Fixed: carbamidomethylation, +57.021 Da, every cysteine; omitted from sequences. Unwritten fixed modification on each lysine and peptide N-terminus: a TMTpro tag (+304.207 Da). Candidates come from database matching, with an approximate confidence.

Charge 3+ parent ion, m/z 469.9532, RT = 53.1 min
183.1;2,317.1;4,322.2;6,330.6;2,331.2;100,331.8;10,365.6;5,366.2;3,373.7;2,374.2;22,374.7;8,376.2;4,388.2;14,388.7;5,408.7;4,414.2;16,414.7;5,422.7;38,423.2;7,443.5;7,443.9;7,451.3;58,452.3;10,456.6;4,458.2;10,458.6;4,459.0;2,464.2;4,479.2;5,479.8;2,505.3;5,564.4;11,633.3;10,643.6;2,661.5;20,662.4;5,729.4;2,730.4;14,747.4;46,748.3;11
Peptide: AEQNPLK
Confidence: 99%
PTMs: only the fixed ones
Elemental formula: C50[13C]14H108N12[15N]4O18
Precursor mass error: -0.1 ppm
Bond coverage: 6 of 6
Protein: Large ribosomal subunit protein uL15 (rplO, A0A291QDY6)
Residues the ladder does not order: none
Marked peaks: y3++ 331.2, b4++ 374.2, b1 376.2, y4++ 388.2, b5-H2O++ or b5-NH3++ 414.2, b5++ 422.7, y1 451.3, b2 505.3, y2 564.4, b3 633.3, y3 661.5, y3 iso1 662.4, b4-H2O 729.4, b4-NH3 730.4, b4 747.4, b4 iso1 748.3

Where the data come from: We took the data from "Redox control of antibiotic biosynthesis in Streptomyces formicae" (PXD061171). Derived from Streptomyces formicae. Sample conditions: material: whole-cell biomass; medium: SFM agar; time: 5 days growth. Digestion of the proteins employed trypsin. The measurements used Orbitrap Eclipse as the mass spectrometer and CID for fragmentation. The fragment scans are low resolution (about ±0.5 m/z).